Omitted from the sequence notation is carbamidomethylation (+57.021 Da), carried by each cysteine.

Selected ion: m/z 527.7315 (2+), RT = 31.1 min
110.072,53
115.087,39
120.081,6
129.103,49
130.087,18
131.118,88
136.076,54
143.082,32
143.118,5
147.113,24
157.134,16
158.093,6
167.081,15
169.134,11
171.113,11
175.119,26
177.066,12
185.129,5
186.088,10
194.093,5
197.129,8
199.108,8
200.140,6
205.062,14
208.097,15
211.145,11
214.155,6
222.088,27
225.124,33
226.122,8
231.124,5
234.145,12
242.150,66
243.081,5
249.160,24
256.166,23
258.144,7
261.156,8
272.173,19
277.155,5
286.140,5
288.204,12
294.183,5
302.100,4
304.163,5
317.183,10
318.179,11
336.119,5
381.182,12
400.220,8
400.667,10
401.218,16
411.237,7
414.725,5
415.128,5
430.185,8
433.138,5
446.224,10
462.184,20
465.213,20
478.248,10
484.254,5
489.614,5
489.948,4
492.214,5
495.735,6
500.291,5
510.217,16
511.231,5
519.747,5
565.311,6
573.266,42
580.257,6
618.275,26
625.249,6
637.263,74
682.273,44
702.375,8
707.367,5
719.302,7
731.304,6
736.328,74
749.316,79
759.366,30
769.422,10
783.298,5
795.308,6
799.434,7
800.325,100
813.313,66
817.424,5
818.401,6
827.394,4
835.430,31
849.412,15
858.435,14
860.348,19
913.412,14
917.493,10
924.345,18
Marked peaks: 147.113 is y1, 234.145 is y2, 381.182 is y3, 625.249 is y5, 682.273 is y6, 813.313 is y7, 242.150 is b2, 129.103 is y1-H2O, 130.087 is y1-NH3, 317.183 is y3-CH4SO, 446.224 is y4-CH4SO, 492.214 is y4-H2O, 618.275 is y6-CH4SO, 749.316 is y7-CH4SO, 795.308 is y7-H2O, 924.345 is y8-NH3, 462.184 is y8-H2O(2+), 225.124 is b2-NH3, 214.155 is a2, 495.735 is parent-CH4SO(2+)
ID: LQMGDEM(+15.99)SK
Probability correct: 99%
Alternatives: nothing close
Formula: C41H71N11O17S2
Error: +1.3 ppm
Intensity explained: 29%
Bond coverage: 6 of 8
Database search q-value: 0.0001
Measured neutral mass: 1053.448 Da

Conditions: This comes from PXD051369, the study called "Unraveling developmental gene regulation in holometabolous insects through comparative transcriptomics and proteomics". Taxonomy: Bombyx mori. Proteolysis was carried out with trypsin. The spectra come from Orbitrap Exploris 480, and fragmentation was by HCD.